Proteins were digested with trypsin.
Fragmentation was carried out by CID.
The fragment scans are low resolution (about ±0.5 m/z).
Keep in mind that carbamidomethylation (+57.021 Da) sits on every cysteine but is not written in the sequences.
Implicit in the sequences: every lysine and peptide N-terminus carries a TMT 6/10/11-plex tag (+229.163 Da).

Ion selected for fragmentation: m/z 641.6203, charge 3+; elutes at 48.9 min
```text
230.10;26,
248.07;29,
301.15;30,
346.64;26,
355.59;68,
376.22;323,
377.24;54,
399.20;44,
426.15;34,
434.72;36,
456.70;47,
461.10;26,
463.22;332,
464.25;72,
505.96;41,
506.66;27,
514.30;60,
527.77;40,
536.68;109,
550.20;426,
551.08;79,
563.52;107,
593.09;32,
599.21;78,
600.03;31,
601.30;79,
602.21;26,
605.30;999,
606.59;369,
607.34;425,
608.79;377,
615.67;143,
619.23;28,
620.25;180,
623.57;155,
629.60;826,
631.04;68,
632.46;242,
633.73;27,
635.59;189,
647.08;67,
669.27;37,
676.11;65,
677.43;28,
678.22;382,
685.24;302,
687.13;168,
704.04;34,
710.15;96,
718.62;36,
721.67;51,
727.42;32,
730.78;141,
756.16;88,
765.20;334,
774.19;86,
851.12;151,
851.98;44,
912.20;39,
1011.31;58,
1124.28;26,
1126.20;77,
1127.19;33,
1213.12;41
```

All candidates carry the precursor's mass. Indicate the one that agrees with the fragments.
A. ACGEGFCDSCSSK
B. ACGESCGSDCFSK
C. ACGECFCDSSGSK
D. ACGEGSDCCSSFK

Option A. b and y ions matched to peaks: 17 for A, 5 for B, 6 for C and 5 for D.

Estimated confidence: high
Annotated peaks: 301.15 [b1], 355.59 [y4++], 376.22 [y1], 377.24 [y1 isotope], 399.20 [y5++], 426.15 [b6++], 456.70 [y6++], 461.10 [b2], 463.22 [y2], 464.25 [y2 isotope], 536.68 [y7++], 550.20 [y3], 551.08 [y3 isotope], 563.52 [b8++], 607.34 [b9++], 635.59 [precursor-H2O+++], 647.08 [b4], 678.22 [b10-H2O++], 687.13 [b10++], 710.15 [y4], 730.78 [b11++], 765.20 [b12-H2O++], 774.19 [b12++], 851.12 [b6], 851.98 [b6 isotope], 912.20 [y6], 1011.31 [b7], 1126.20 [b8], 1127.19 [b8 isotope]